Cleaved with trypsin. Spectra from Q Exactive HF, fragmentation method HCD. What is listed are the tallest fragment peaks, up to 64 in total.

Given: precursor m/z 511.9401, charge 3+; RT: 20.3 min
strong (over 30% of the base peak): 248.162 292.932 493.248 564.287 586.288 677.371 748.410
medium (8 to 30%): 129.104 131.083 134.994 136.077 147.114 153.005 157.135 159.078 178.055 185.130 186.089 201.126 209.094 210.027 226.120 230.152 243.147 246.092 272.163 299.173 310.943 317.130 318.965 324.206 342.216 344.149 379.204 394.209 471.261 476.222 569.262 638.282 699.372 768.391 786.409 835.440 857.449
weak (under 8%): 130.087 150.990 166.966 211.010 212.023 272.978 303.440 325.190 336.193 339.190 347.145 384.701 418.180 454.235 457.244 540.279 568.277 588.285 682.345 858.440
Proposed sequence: NKVEDISALANMTK
Confidence: very likely, 90%
Modified residues: none; Precursor mass error: +7.6 ppm; Intensity explained: 80%; Backbone bonds with an ion: 12 of 13; Neutral mass: 1532.798 Da; Order not shown by the fragments: N1-K2
What each peak is: 129.104 is y1-H2O | 130.087 is y1-NH3 | 131.083 is int SA-CO | 147.114 is y1 | 157.135 is int AL-CO | 159.078 is int SA | 185.130 is int AL | 186.089 is int AN | 201.126 is int IS | 226.120 is b2-NH3 | 230.152 is y2-H2O | 243.147 is b2 | 246.092 is int NM | 248.162 is y2 | 272.163 is int ISA | 299.173 is int LAN | 317.130 is int ANM | 324.206 is b3-H2O | 325.190 is b3-NH3 | 339.190 is y6++ | 342.216 is b3 | 344.149 is int VED | 379.204 is y3 | 384.701 is b7-H2O++ | 418.180 is int ANMT | 454.235 is b4-NH3 | 471.261 is b4 | 476.222 is y4-NH3 | 493.248 is y4 | 564.287 is y5 | 568.277 is b5-H2O | 569.262 is b5-NH3 | 586.288 is b5 | 588.285 is y11-NH3++ | 677.371 is y6 | 682.345 is b6-NH3 | 699.372 is b6 | 748.410 is y7 | 768.391 is b7-H2O | 786.409 is b7 | 835.440 is y8 | 857.449 is b8